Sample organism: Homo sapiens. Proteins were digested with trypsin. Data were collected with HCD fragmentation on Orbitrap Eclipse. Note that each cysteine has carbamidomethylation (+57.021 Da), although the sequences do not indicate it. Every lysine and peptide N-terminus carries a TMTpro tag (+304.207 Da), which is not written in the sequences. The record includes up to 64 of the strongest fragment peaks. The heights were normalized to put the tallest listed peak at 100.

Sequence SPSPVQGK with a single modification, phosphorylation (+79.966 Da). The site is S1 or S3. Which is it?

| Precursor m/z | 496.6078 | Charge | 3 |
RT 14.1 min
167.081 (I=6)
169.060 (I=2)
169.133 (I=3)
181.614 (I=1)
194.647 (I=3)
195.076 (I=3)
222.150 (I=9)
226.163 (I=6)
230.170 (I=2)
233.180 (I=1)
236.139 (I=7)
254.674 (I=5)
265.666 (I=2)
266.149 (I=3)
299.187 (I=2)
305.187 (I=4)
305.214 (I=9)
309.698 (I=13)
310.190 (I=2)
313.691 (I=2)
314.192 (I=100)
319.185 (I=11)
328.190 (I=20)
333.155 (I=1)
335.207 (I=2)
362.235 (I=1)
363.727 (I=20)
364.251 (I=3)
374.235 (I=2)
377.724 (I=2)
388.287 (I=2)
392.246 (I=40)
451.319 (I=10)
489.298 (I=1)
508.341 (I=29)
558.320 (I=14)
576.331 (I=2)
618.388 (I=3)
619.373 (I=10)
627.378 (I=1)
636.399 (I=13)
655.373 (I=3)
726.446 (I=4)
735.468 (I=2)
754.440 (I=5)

The modification must be on S3, not on S1, to fit b(1) at 392.246 and b(2) at 489.298. The modification is located at S3, i.e. SPS[Phospho]PVQGK.

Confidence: near certain, 99%
Marked peaks:
mz,ion
392.246,b(1)
508.341,y(2)
558.320,b(3)-H3PO4
636.399,y(3)
619.373,y(3)-NH3
451.319,y(1)
305.214,tag ion
226.163,y(1)++
254.674,y(2)++
754.440,b(5)-H3PO4
364.251,a(1)
655.373,b(4)-H3PO4
618.388,y(3)-H2O
735.468,y(4)
310.190,y(3)-NH3++
489.298,b(2)